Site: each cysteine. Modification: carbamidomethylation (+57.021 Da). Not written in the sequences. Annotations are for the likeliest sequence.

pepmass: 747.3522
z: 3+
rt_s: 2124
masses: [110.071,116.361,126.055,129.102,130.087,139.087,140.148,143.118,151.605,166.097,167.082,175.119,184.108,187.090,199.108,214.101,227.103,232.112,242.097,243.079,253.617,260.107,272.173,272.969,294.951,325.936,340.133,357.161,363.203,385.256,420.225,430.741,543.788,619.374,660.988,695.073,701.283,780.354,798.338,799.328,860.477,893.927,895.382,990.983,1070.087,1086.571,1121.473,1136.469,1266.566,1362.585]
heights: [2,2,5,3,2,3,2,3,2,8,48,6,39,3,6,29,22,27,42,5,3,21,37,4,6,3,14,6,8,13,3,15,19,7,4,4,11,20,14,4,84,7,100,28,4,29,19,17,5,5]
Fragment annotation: 110.07: imm H | 175.12: y(1) | 199.11: internal-PE-CO | 227.10: internal-PE | 232.11: a(2) | 242.10: b(2)-H2O | 243.08: b(2)-NH3 | 260.11: b(2) | 272.17: y(2) | 340.13: b(3)-NH3 | 357.16: b(3) | 363.20: internal-PPPA | 385.26: y(3) | 420.23: internal-PPPAG | 430.74: y(8)++ | 543.79: y(10)++ | 619.37: y(5) | 660.99: y(20)+++ | 860.48: y(8) | 893.93: y(18)++ | 990.98: y(20)++ | 1086.57: y(10) | 1136.47: b(12)-H2O
Sequence: QMPPPAGGTSDDPEPSGPHLPR - 90%
Calculated mass: 2239.0328 Da
Precursor mass error: +0.9 ppm
Intensity explained: 54%
Bonds covered: 9 of 21
Source protein: Epithelial sodium channel subunit delta (SCNN1D, P51172)
Organism: Homo sapiens
Measured neutral mass: 2239.035 Da
Residues the ladder does not order: Q1-M2, P5-D12, P13-E14, P15-G17, P18-H19

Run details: The sample was taken from Homo sapiens. Acquired with HCD fragmentation.